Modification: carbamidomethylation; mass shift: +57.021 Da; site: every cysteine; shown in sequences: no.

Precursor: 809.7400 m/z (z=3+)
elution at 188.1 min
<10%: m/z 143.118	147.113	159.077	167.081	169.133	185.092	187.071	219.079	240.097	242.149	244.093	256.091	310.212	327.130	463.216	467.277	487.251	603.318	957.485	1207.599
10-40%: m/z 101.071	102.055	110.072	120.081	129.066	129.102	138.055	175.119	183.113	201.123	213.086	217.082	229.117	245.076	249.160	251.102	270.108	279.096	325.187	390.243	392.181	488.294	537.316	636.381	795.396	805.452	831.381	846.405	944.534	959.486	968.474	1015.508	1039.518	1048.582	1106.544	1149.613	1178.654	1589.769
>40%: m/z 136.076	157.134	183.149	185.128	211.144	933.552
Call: ALLDYLDENTETDPSLVFSRK selected as M+1
Certainty: 0.80
Also possible: ALLDYLDEN(+0.98)TETDPSLVFSRK (confidence 0.10)
The extra dalton could be deamidation or an isotope peak.
Species: Homo sapiens
What each peak is (best match): 933.552 is y8 | 157.134 is a2 | 136.076 is imm. Y | 185.128 is b2 | 120.081 is imm. F | 129.102 is y1-18 | 537.316 is y4 | 636.381 is y5 | 392.181 is LDY internal | 1149.613 is y10 | 390.243 is y3 | 102.055 is imm. E | 1048.582 is y9 | 467.277 is y8(2+) | 147.113 is y1

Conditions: Organism of origin: Homo sapiens. Sample details: material: peripheral blood mononuclear cells; treatment: inflammatory stimulation plus dexamethasone; extract: nuclear proteins; method: Q Exactive LC-MS/MS. Proteins were subjected to digestion with trypsin. Fragmentation mode: HCD.